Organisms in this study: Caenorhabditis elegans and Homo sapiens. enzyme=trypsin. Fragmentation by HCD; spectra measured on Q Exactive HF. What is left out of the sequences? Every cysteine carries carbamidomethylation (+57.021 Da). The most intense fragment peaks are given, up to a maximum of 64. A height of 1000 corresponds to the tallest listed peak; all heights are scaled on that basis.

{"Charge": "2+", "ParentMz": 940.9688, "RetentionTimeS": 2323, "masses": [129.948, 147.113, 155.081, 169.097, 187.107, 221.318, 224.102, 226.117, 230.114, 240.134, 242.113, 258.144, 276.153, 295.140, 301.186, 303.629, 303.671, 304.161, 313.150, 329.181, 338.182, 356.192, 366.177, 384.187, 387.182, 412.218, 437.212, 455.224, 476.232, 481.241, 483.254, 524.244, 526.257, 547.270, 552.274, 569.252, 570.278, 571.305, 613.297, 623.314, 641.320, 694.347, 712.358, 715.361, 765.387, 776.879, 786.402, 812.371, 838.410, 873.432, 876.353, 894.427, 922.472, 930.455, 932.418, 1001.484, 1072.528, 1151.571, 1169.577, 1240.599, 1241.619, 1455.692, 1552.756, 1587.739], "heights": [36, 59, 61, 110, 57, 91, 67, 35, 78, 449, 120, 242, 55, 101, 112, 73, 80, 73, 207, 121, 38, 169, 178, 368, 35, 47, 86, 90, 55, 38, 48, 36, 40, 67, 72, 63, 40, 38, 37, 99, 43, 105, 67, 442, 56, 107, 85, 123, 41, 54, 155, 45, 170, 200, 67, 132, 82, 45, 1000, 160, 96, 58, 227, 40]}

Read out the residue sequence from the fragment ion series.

Charge 2+ and m/z 940.9688 put the neutral mass of the precursor at 1879.923 Da.

y ladder as read from the C-terminus, with water plus a proton (19.018) as the base:
y1 147.113: +128.095 = K
y2 276.153: +129.040 = E
y4 476.232: +200.079 = a gap that could be A + E
y5 547.270: +71.038 = A
y7 715.361: +168.091 = a gap that could be A + P
y8 786.402: +71.041 = A
y9 873.432: +87.030 = S
y10 930.455: +57.023 = G
y11 1001.484: +71.029 = A
y12 1072.528: +71.044 = A
y13 1169.577: +97.049 = P
y14 1240.599: +71.022 = A
y ion 1455.692: +215.093 = a gap that could be N + T, or Q + S
y ion 1552.756: +97.064 = P
Mass difference, last y ion to MH+: 328.17 = a gap of unknown composition

Reading the b ions from the N-terminus, with a proton (1.007) as the start:
b2 187.107: +186.100 = a gap that could be S + V
b3 258.144: +71.037 = A
b4 329.181: +71.037 = A
b6 483.254: +154.073 = a gap that could be G + P
b7 570.278: +87.024 = S
b8 641.320: +71.042 = A
b9 712.358: +71.038 = A

b 483.254 plus y 1455.692 differs from the neutral mass plus two protons by 57.01 = G

So far the sequence reads <gap 186.100>AAPGSAAPAAGSA<gap 168.091>A<gap 200.079>EK, with masses in place of the unread parts.

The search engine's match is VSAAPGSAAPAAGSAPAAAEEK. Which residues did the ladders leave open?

VS accounts for the 186.100 gap (calc. 186.100).
PA accounts for the 168.091 gap (calc. 168.090).
AE accounts for the 200.079 gap (calc. 200.080).
Whole peptide: calculated 1879.928 Da, measured 1879.923.

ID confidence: 99%
Peak assignments: 1169.58 (y13); 240.13 (b3-18); 715.36 (y7); 384.19 (internal-PGSAA); 258.14 (b3); 1552.76 (y18); 313.15 (internal-APGS); 930.46 (y10); 1240.60 (y14); 1001.48 (y11); 329.18 (b4); 242.11 (internal-PGS); 301.19 (a4); 169.10 (b2-18); 776.88 (y18^2+); 694.35 (b9-18); 623.31 (b8-18); 455.22 (internal-PAAGSA); 786.40 (y8); 1072.53 (y12); 230.11 (internal-SAA); 552.27 (b7-18); 224.10 (internal-PGS-18); 547.27 (y5); 712.36 (b9); 569.25 (internal-PAAAEE); 155.08 (internal-PG); 147.11 (y1); 1455.69 (y17); 187.11 (b2); 476.23 (y4); 276.15 (y2); 873.43 (y9); 483.25 (b6); 1151.57 (y13-18); 641.32 (b8); 570.28 (b7); 481.24 (internal-PGSAAP); 226.12 (internal-APG); 387.18 (y3-18)